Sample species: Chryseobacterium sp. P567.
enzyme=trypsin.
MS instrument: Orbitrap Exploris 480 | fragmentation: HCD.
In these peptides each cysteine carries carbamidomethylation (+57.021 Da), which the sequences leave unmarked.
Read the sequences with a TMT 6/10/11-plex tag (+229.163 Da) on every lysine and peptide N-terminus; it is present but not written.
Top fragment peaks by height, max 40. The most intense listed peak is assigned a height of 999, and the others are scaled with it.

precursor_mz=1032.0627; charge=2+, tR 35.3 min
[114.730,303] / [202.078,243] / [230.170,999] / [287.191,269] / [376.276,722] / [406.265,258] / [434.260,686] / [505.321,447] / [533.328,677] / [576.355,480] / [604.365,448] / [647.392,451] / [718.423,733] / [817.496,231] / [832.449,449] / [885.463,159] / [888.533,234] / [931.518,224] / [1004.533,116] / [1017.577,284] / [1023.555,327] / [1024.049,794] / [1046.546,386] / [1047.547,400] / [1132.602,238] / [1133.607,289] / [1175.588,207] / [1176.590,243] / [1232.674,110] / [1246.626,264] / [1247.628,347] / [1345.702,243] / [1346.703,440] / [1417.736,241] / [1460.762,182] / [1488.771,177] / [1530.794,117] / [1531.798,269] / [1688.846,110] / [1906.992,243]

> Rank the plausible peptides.
GFVANNVDEAVAAAEK
Match probability: 99%

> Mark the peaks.
y(1) +K = 376.276, y(2) +E = 505.321, y(3) +A = 576.355, y(4) +A = 647.392, y(5) +A = 718.423, y(6) +V = 817.496, y(7) +A = 888.533, y(8) +E = 1017.577, y(9) +D = 1132.602, y(13) = 1530.794, b(1) +G = 287.191, b(2) +F = 434.260, b(3) +V = 533.328, b(4) +A = 604.365, b(6) +NN = 832.449, b(7) +V = 931.518, b(8) +D = 1046.546, b(9) +E = 1175.588, b(10) +A = 1246.626, b(11) +V = 1345.702, a(2) = 406.265, p-NH3^2+ = 1023.555, tag ion = 230.170, b(8) isotope = 1047.547, y(9) isotope = 1133.607, b(9) isotope = 1176.590, b(10) isotope = 1247.628

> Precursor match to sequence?
The calculated value is m/z 1032.0623, and the resulting error is +0.4 ppm.

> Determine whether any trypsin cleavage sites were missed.
Zero.

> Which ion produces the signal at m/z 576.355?
The ion y(3) gives the peak at m/z 576.355; it corresponds to the last 3 residues (AEK), charge 1+.